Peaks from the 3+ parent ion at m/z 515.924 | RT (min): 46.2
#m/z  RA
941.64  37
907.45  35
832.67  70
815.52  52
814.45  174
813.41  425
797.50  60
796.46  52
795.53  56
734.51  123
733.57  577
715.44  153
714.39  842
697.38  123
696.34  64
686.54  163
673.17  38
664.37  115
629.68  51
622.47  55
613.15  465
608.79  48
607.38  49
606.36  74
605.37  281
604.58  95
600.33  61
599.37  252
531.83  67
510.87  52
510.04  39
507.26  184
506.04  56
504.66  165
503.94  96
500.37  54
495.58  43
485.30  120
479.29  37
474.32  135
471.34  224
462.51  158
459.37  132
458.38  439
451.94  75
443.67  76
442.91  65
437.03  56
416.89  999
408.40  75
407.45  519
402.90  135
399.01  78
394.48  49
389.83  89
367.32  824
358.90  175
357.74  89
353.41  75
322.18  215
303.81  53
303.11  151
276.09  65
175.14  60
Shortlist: {"RGPFFQVDNYFR": 0.99}
Modifications: none
Matched intensity: 72%
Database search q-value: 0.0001
Source protein: Uncharacterized protein (Tb09.160.4750, Q38ET1)
Organism: Trypanosoma brucei
Observed mass: 1544.750 Da
Annotation: b7^2 at 416.89; y5 at 714.39; b6^2 at 367.32; b6 at 733.57; y6^2 at 407.45; b10^2 at 613.15; b4 at 458.38; y6 at 813.41; b5 at 605.37; y4 at 599.37; y7^2 at 471.34; y2 at 322.18; y6 M+1 at 814.45; b11^2 or y11-18^2 at 686.54; y7-18^2 at 462.51; b8^2 at 474.32; b4 M+1 at 459.37; y5-17 at 697.38; b6 M+1 at 734.51; y3 at 485.30; y5^2 at 357.74; b5 M+1 at 606.36; y5-18 at 696.34; y4 M+1 at 600.33; y1 at 175.14; y7 at 941.64

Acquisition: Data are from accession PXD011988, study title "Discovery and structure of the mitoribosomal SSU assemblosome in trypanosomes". Sampled organism(s): Trypanosoma brucei brucei TREU927. Sample conditions: strain: TREU927; material: affinity-purified mitoribosomal small subunit assembly intermediate. Digestion protease: trypsin. Run on LTQ Orbitrap Elite. Fragments were measured at unit resolution, so match them within 0.5 m/z.